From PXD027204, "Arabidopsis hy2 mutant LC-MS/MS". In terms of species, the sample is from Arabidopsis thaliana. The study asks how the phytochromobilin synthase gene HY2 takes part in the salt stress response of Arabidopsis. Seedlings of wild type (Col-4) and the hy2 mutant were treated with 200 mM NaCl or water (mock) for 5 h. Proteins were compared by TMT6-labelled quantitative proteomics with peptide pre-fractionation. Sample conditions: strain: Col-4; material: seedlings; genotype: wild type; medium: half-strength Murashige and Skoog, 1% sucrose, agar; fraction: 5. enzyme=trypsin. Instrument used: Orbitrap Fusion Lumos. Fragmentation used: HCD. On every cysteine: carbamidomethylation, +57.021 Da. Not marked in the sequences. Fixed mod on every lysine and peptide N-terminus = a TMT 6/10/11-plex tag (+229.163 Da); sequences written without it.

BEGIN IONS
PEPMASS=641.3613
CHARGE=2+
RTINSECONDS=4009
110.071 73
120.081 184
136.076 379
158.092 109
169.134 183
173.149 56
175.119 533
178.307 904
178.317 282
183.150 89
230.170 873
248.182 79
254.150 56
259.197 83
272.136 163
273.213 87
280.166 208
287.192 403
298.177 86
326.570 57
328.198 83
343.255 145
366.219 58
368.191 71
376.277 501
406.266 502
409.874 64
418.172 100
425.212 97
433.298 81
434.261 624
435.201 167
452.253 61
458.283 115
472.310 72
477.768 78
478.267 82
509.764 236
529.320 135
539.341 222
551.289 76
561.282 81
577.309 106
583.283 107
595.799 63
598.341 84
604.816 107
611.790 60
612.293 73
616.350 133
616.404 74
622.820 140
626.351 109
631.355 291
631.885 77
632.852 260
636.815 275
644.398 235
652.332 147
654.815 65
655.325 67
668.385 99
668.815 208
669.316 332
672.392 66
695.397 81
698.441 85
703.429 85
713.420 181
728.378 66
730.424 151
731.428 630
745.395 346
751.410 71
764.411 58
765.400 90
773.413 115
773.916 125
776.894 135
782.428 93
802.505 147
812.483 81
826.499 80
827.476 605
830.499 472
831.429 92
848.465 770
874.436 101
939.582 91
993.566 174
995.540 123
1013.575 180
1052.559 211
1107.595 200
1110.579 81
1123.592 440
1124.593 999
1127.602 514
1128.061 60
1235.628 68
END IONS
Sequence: GFPISVYNR (99%)
Elemental formula: C57[13C]4H93N14[15N]O15 | Precursor mass error: +0.0 ppm | Intensity explained: 40% | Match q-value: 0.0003 | Measured neutral mass: 1280.708 Da | Residues whose order the peaks leave open: none
Annotation:
immonium F: 120.081
immonium Y: 136.076
y1-NH3: 158.092
y1: 175.119
cleaved tag: 230.170
a1: 259.197
y2-NH3: 272.136
int. PIS-H2O: 280.166
b1: 287.192
int. PIS: 298.177
a2: 406.266
b2: 434.261
y3-NH3: 435.201
y4: 551.289
a4: 616.404
precursor-NH3(2+): 632.852
b4: 644.398
b5-H2O: 713.420
b5: 731.428
y6: 751.410
a6: 802.505
b6-H2O: 812.483
b6: 830.499
y7-NH3: 831.429
y7: 848.465
b7: 993.566
y8: 995.540
b8: 1107.595